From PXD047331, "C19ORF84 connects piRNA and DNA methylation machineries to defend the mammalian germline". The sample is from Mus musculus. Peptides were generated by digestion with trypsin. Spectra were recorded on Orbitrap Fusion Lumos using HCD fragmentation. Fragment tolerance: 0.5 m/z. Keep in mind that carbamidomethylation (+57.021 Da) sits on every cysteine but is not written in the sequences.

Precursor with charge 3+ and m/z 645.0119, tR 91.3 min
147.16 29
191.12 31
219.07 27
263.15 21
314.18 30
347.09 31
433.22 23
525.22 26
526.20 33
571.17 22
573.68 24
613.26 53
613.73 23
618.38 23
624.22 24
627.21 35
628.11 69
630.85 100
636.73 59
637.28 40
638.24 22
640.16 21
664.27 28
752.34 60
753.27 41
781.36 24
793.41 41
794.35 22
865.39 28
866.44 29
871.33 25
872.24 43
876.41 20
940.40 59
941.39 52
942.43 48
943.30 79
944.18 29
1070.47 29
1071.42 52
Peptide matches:
#1 KGQPNLNLQM[Oxidation]EYLLQK	very high, 99%
Modified residues: oxidation on M10
Chemical formula: C85H141N23O26S
Monoisotopic mass: 1932.0139 Da
Precursor mass error: -0.0 ppm
Explained intensity: 26%
Source protein: Thyroid transcription factor 1-associated protein 26 (Ccdc59, Q8R2N0)
Location: 220-235
Protein's organism: Mus musculus
Precursor neutral mass: 1932.014 Da
Order not fixed by the main ion series: K1-Q3, P4-N5, L6-N7, Y12-Q15
Ion assignments:
- 752.34: b7
- 940.40: y7
- 793.41: y6
- 314.18: b3
- 147.16: y1
- 865.39: b8
- 664.27: y5
- 525.22: b5
- 433.22: b8²⁺
- 571.17: b10²⁺
- 794.35: y6 M+1
- 263.15: b5²⁺